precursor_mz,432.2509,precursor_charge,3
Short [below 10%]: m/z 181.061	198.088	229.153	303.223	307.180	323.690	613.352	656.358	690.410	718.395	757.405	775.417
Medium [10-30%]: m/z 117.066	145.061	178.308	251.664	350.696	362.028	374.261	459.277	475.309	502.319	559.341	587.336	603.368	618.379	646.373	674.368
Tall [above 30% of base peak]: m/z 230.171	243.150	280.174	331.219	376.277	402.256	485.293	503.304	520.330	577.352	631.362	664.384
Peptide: (tmt)-TATQSGSGK(tmt) (prob. 0.99)
Molecular formula: C48[13C]8H97N13[15N]2O19 | Monoisotopic mass: 1293.7294 Da | Error: +1.1 ppm | Bonds covered: 7 of 8 | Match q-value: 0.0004 | Observed mass: 1293.731 Da
Marked peaks:
402.256  b2
520.330  y3
503.304  b3
485.293  b3-H2O
230.171  cleaved tag
376.277  y1
331.219  b1
577.352  y4
664.384  y5
631.362  b4
280.174  y4-H2O²⁺
559.341  y4-H2O
502.319  y3-H2O
646.373  y5-H2O
475.309  a3
251.664  y3-H2O²⁺
374.261  a2
145.061  internal SG
603.368  a4
117.066  internal SG-CO
757.405  b6-H2O
613.352  b4-H2O
303.223  a1
775.417  b6
323.690  y5-H2O²⁺
718.395  b5

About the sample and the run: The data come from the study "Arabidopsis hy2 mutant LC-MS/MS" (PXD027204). Source species: Arabidopsis thaliana. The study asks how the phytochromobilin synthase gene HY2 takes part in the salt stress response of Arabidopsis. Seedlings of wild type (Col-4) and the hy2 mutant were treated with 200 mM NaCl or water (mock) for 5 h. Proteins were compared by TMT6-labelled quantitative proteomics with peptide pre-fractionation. Recorded for this sample: strain: Col-4; material: seedlings; genotype: wild type; medium: half-strength Murashige and Skoog, 1% sucrose, agar; fraction: 5. Digestion: trypsin. The mass spectrometer used was Orbitrap Fusion Lumos, with HCD as the fragmentation method.